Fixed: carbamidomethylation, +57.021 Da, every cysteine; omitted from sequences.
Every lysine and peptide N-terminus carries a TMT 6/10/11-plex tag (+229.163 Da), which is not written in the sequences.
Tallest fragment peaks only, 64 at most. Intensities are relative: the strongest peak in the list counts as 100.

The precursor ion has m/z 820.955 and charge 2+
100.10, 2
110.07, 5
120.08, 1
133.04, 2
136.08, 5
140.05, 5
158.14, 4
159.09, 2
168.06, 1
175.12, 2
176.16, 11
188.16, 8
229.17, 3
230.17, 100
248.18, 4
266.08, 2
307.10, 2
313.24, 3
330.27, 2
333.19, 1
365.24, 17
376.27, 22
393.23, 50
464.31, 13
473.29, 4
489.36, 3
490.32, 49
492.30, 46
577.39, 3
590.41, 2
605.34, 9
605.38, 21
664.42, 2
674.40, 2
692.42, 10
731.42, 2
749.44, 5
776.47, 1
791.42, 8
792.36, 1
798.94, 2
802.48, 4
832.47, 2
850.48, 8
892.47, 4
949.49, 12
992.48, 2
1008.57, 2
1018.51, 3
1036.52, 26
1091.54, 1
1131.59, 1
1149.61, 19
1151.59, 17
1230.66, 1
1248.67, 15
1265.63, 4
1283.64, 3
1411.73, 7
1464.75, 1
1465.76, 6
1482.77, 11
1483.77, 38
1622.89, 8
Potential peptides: {"YVISGTWDNK": 0.99}
Theoretical neutral mass: 1639.8976 Da | Backbone bonds with an ion: 9 of 9 | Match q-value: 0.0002 | Species: Nematostella vectensis
Explained peaks: 230.17 [tag ion], 393.23 [b1], 490.32 [y2], 492.30 [b2], 1036.52 [y7], 376.27 [y1], 605.38 [b3], 1149.61 [y8], 1151.59 [b8], 365.24 [a1], 1248.67 [y9], 464.31 [a2], 949.49 [y6], 692.42 [b4], 605.34 [y3], 850.48 [b6], 791.42 [y4], 749.44 [b5], 136.08 [Y immonium], 892.47 [y5], 473.29 [y2-NH3], 1265.63 [b9], 577.39 [a3], 1018.51 [y7-H2O], 159.09 [W immonium], 674.40 [b4-H2O], 731.42 [b5-H2O], 832.47 [b6-H2O], 664.42 [a4], 1131.59 [y8-H2O], 1230.66 [y9-H2O]

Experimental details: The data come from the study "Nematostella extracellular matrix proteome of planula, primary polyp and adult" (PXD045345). The sample was sourced from Nematostella vectensis. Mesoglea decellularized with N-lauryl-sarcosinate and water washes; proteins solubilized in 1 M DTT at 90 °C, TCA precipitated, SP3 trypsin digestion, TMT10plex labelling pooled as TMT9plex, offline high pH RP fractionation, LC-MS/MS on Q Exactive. The sample: material: decellularized mesoglea (extracellular matrix). Digestion of the proteins employed trypsin. Instrument used: Q Exactive.